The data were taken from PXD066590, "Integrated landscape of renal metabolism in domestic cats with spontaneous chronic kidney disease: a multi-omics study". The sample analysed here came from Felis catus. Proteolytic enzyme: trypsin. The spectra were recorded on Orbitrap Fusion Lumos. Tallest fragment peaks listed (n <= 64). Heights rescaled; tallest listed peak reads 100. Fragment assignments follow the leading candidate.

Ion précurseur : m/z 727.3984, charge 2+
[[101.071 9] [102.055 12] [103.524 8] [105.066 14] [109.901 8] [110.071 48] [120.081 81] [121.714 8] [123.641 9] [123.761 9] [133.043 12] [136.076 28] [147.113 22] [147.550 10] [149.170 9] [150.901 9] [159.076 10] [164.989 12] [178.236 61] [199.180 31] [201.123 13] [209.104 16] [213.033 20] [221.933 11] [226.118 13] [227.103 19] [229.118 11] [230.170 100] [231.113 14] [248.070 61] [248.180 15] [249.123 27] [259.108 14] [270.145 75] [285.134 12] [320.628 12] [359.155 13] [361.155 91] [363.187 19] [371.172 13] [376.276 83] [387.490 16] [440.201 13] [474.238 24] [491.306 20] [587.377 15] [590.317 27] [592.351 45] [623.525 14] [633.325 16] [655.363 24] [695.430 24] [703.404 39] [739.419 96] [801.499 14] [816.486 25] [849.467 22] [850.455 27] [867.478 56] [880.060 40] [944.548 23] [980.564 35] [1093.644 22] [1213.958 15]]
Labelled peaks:
- 230.170: tag ion
- 739.419: y4
- 361.155: b3
- 376.276: y1
- 120.081: F immonium
- 248.070: b2
- 867.478: y5
- 592.351: y3
- 980.564: y6
- 850.455: y5-NH3
- 474.238: b4
- 1093.644: y7
- 849.467: y5-H2O
- 491.306: y2
- 133.043: C(cam) immonium
- 101.071: Q immonium
Hits: {"SC(+57.02)LLLQFTDK(+229.16)": "very high, 99%"}
Mods: carbamidomethylation on C2 and a TMT 6/10/11-plex tag on K10
Chemical formula: C62[13C]4H109N14[15N]O19S
Calculated monoisotopic mass: 1452.7849 Da
Matched intensity: 46%
Bonds covered: 8 of 9
Order not shown by the fragments: S1-C2